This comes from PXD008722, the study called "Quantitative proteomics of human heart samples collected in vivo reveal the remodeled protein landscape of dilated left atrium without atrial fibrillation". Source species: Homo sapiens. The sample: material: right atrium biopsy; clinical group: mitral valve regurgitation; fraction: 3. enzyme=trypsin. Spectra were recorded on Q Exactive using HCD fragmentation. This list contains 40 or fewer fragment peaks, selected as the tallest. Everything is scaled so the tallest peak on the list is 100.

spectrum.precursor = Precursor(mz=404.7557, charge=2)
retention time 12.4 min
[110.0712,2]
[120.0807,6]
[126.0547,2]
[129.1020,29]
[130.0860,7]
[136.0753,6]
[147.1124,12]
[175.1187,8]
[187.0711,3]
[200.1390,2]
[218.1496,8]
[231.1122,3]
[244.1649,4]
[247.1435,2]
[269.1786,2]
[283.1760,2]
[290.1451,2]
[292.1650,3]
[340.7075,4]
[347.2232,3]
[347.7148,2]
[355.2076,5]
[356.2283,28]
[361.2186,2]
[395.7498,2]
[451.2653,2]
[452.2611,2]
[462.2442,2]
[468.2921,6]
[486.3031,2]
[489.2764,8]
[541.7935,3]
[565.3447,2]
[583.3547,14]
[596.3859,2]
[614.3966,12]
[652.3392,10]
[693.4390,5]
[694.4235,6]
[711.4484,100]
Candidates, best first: no confident match
Neutral mass: 807.497 Da